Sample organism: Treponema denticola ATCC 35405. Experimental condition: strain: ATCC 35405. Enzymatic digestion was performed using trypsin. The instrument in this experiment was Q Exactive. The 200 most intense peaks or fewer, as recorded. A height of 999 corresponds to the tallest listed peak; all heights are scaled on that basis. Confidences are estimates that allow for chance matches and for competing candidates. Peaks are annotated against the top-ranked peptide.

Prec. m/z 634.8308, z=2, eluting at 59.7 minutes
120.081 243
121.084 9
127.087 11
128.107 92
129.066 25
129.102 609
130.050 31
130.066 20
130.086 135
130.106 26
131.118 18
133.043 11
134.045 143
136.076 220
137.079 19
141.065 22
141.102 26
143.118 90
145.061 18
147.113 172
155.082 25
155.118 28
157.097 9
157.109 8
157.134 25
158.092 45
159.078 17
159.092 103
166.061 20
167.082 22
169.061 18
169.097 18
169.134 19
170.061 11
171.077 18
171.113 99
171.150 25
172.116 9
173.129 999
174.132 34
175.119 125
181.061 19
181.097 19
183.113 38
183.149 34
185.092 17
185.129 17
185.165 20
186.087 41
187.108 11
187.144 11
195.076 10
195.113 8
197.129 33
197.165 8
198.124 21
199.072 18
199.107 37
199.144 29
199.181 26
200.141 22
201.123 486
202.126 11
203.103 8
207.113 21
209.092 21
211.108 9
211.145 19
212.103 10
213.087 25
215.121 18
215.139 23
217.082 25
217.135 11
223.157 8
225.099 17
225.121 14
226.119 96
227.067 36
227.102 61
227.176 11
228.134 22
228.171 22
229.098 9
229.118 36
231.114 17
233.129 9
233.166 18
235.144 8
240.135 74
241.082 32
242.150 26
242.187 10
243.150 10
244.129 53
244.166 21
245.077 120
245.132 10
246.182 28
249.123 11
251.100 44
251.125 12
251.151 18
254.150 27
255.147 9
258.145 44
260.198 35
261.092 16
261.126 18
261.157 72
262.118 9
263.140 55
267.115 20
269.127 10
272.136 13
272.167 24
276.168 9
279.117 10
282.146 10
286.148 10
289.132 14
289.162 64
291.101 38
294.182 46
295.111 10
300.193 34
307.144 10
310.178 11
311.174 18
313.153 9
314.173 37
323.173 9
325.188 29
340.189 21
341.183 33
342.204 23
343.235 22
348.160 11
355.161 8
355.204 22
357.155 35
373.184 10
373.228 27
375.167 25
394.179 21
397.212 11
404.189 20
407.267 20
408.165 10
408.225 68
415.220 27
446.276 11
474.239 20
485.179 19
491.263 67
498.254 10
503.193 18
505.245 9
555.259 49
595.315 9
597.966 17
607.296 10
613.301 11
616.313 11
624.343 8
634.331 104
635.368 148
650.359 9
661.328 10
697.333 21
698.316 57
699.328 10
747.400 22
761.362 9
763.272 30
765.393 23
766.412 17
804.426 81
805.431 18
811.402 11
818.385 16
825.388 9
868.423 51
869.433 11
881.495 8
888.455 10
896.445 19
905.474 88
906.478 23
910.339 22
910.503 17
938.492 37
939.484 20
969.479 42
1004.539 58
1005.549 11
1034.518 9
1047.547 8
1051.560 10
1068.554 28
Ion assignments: y1 147.113, y2 261.157, y3 408.225, y4 555.259, y5 698.316, y6 811.402, y7 868.423, y8 969.479, y9 1068.554, b2 201.123, b3 300.193, y1-H2O 129.102, y1-NH3 130.086, y2-NH3 244.129, y4-CH4SO 491.263, y6-CH4SO 747.400, y7-CH4SO 804.426, y8-CH4SO 905.474, y9-CH4SO 1004.539, b2-H2O 183.113, a2 173.129, int(VTG-H2O) 240.135, int(VTG) 258.145, int(GIE[Methyl]) 314.173, int(TGIE[Methyl]) 415.220, imm F 120.081, imm F 13C 121.084, a2 13C 174.132, b2 13C 202.126, y2-NH3 13C 245.132, y7-CH4SO 13C 805.431, y7 13C 869.433, y8-CH4SO 13C 906.478, y9-CH4SO 13C 1005.549
Assignment: TVVTGIE[Methyl]M[Oxidation]FNK
Est. probability: 90%
Mods: methylation on E7 and oxidation on M8; Calculated monoisotopic mass: 1267.6482 Da; Protein: Elongation factor Tu (tuf, Q73PN3); Location: 255-265; Taxon: Treponema denticola; Residues whose order the peaks leave open: T1-V2